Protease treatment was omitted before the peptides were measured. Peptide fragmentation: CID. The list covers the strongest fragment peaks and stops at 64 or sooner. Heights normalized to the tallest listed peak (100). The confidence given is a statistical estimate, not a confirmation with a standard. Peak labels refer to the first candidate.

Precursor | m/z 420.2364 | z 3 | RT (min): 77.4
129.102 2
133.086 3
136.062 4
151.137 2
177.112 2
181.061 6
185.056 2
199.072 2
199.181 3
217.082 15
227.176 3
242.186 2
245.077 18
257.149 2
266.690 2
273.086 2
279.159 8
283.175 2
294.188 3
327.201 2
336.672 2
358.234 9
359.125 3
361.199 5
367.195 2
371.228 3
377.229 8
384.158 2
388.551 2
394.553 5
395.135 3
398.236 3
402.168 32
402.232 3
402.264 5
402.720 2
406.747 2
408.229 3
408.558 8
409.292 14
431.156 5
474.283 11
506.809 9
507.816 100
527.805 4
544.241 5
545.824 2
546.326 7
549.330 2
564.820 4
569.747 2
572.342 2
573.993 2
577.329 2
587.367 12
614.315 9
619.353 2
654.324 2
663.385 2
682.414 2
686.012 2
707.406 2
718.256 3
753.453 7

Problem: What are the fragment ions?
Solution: 199.181: internal-IL-28, 217.082: a(2), 227.176: internal-IL, 242.186: internal-IK, 245.077: b(2), 294.188: y(4)^2, 336.672: b(5)^2, 358.234: y(5)^2, 361.199: y(2), 431.156: b(3), 474.283: y(3), 507.816: y(7)^2, 527.805: b(8)^2, 544.241: b(4), 572.342: y(8)^2, 587.367: y(4), 654.324: b(5)-18

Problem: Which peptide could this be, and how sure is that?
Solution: DEWIKILRW 99%

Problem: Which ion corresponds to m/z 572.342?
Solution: The peak at m/z 572.342 comes from y(8)^2, that is, the last 8 residues (EWIKILRW), charge 2+.

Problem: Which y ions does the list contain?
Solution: y2, y3, y4, y5, y7 and y8.